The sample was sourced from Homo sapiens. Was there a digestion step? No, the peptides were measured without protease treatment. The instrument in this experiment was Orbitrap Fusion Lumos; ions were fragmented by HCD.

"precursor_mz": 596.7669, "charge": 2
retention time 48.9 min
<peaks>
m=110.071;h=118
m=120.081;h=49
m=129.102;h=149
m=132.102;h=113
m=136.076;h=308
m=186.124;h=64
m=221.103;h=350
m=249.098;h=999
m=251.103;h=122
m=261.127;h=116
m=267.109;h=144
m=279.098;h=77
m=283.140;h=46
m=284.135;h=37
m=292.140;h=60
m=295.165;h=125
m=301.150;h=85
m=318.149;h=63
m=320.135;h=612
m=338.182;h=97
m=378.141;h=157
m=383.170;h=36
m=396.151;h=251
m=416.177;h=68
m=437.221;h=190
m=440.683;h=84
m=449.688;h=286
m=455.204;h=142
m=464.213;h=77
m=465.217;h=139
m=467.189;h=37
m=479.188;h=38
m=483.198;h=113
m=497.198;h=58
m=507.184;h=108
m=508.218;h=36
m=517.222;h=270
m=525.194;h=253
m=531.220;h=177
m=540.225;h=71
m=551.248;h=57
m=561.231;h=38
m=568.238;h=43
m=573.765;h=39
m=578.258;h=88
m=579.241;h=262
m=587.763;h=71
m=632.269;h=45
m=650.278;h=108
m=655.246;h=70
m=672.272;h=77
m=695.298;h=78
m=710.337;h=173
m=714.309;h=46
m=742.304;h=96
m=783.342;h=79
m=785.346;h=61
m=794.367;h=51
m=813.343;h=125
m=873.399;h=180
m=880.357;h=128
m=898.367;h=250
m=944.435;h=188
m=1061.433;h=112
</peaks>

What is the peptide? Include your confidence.
1. (-17.03)-QHAYDGKDYI | firm

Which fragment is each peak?
132.102 = y1; 295.165 = y2; 710.337 = y6; 873.399 = y7; 944.435 = y8; 249.098 = b2; 320.135 = b3; 483.198 = b4; 655.246 = b6; 783.342 = b7; 898.367 = b8; 449.688 = b8^2+; 1061.433 = b9; 531.220 = b9^2+; 464.213 = y8-17^2+; 383.170 = b7-18^2+; 880.357 = b8-18; 440.683 = b8-18^2+; 221.103 = a2; 292.140 = a3; 455.204 = a4; 587.763 = p-18^2+; 186.124 = internal GK; 251.103 = internal YD-28; 279.098 = internal YD; 301.150 = internal DGK; 416.177 = internal DGKD; 110.071 = imm(H); 136.076 = imm(Y)

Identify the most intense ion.
That peak, m/z 249.098, is b2: the first 2 residues (QH), charge 1+.

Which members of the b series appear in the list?
b2, b3, b4, b6, b7, b8 and b9.

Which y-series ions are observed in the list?
y1, y2, y6, y7 and y8.

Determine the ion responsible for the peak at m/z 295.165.
That peak, m/z 295.165, is y2: the last 2 residues (YI), charge 1+.